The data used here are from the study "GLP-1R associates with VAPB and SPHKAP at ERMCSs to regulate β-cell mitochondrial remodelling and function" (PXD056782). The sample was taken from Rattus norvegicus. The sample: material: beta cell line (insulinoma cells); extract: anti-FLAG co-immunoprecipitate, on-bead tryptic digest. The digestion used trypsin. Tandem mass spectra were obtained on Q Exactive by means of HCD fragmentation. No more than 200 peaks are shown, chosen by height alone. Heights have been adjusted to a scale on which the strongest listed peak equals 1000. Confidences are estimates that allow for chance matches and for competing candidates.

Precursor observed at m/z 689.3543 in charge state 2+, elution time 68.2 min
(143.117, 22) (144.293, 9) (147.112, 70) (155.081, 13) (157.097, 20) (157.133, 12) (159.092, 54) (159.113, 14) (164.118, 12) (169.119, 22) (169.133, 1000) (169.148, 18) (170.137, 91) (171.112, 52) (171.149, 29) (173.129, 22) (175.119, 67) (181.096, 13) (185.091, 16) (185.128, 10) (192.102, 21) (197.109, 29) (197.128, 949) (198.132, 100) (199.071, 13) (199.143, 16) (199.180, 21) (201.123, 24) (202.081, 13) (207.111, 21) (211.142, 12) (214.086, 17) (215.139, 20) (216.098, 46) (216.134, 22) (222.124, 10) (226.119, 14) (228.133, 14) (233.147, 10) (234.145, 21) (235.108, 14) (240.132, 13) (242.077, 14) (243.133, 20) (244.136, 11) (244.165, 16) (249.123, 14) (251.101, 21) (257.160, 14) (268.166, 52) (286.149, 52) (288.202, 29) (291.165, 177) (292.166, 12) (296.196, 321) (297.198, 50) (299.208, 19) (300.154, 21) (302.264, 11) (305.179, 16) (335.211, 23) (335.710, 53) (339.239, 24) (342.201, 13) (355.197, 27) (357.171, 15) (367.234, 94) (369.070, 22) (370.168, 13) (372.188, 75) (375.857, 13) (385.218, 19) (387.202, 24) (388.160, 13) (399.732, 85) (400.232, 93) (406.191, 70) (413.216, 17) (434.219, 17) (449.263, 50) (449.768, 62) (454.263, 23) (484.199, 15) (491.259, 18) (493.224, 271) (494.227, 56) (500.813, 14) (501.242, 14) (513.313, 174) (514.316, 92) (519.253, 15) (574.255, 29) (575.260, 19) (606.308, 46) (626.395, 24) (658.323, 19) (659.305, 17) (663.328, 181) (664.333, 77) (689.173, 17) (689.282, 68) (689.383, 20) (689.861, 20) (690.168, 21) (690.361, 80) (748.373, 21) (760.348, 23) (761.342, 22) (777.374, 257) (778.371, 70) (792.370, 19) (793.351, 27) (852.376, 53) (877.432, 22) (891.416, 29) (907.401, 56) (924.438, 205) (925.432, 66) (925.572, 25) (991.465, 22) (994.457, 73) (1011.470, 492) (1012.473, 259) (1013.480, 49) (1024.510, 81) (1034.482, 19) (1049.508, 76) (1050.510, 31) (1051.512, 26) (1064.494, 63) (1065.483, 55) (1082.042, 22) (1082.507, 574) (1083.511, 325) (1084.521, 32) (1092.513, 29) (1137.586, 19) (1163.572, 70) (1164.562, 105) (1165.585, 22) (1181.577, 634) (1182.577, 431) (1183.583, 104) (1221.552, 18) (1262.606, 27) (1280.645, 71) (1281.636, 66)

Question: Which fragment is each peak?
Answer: VA-CO internal (143.117), y1 (147.112), a2 (169.133), a2 M+1 (170.137), VA internal (171.112), VV-CO internal (171.149), LS-CO internal (173.129), b2 (197.128), b2 M+1 (198.132), VV internal (199.143), LS internal (201.123), SF-CO internal (207.111), y2-H2O (216.134), y2 (234.145), SF internal (235.108), y3 (291.165), y3 M+1 (292.166), b3 (296.196), b3 M+1 (297.198), a4 (339.239), b4 (367.234), NGLS internal (372.188), y4 (406.191), b5 (454.263), y5 (493.224), y5 M+1 (494.227), y6 (606.308), y7 (663.328), y7 M+1 (664.333), y8-NH3 (760.348), y8 (777.374), y8 M+1 (778.371), y9 (924.438), y10 (1011.470), y10 M+1 (1012.473), y10 M+2 (1013.480), y11-H2O (1064.494), y11-NH3 (1065.483), y11 (1082.507), y11 M+1 (1083.511), y11 M+2 (1084.521), y12-H2O (1163.572), y12 (1181.577), y12 M+1 (1182.577), y12 M+2 (1183.583), y13 (1280.645)

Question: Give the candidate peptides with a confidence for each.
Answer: {"PVVASFNGLSDGSK": 0.99}

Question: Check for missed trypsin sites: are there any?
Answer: None.

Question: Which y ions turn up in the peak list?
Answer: y1, y2, y3, y4, y5, y6, y7, y8, y9, y10, y11, y12 and y13.